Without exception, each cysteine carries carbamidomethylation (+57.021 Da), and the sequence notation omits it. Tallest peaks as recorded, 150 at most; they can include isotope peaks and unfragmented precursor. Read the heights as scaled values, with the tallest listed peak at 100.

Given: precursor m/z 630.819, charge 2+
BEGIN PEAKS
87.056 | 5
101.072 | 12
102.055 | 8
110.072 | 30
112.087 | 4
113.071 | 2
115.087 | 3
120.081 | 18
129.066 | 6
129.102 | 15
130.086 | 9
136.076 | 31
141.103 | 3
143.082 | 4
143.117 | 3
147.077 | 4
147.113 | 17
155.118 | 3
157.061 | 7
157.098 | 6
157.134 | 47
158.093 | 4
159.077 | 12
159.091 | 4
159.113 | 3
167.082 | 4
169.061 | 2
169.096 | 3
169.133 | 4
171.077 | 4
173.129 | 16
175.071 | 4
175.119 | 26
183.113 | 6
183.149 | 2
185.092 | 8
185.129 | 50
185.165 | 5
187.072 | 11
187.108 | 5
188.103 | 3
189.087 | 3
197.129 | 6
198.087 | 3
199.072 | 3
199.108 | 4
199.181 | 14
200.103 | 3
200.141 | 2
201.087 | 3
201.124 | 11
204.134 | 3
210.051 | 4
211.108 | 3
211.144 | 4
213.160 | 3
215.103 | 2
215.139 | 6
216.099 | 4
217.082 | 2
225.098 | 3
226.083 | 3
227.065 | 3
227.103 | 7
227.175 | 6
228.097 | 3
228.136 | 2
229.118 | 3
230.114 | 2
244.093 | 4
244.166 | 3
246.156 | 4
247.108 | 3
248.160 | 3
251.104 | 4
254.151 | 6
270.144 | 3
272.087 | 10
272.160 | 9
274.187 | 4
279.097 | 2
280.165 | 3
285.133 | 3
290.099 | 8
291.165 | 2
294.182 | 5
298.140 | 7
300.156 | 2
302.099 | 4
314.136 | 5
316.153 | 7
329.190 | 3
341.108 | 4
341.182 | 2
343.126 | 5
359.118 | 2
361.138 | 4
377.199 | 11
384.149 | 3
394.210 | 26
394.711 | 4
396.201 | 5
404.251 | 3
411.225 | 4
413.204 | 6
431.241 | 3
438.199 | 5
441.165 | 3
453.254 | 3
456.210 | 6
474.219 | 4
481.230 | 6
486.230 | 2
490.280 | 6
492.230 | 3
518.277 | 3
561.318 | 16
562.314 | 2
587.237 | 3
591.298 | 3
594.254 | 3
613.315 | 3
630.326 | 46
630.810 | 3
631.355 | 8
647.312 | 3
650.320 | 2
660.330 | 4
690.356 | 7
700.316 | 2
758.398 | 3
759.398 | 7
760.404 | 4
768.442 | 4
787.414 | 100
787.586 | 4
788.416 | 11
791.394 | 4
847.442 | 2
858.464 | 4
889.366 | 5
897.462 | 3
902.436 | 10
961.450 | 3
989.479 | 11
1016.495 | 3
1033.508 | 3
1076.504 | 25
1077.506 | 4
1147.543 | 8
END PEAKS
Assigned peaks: 175.119 y1, 246.156 y2, 377.199 y3, 490.280 y4, 561.318 y5, 690.356 y6, 787.414 y7, 394.210 y7^2, 902.436 y8, 989.479 y9, 1076.504 y10, 1147.543 y11, 185.129 b2, 272.160 b3, 474.219 b5, 700.316 b7, 158.093 y1-17, 486.230 y9-18^2, 254.151 b3-18, 341.182 b4-18, 456.210 b5-18, 157.134 a2, 244.166 a3, 147.077 SS-28 internal, 157.061 SS-18 internal, 159.077 AS internal, 175.071 SS internal, 199.108 PE-28 internal, 201.087 EA internal, 227.103 PE internal, 272.087 SSD-18 internal, 290.099 SSD internal, 298.140 PEA internal, 361.138 ASSD internal, 411.225 PEAI internal, 102.055 immonium E, 112.087 immonium R-17, 394.711 y7^2 M+1, 788.416 y7 M+1, 1077.506 y10 M+1
Shortlist:
1. LASSDPEAIMAR	99%
Modifications: none
Elemental formula: C52H89N15O19S
Share of listed intensity explained: 45%
Backbone bonds with an ion: 11 of 11
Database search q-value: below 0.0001
From protein: Tetratricopeptide repeat protein 38 (CELE_Y54G11A.4, Q9XW02)
Observed mass: 1259.623 Da

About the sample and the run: Species listed for the study: Caenorhabditis elegans and Homo sapiens. Worm lysates were used for GFP-Trap or UV-crosslinked biotinylated-probe mRNA pull-down. Bound proteins were digested on-bead with the iST kit (trypsin) and measured label-free on a Q Exactive HF. The protein sample was treated with trypsin for digestion. For these measurements the instrument was Q Exactive HF and fragmentation was done by HCD.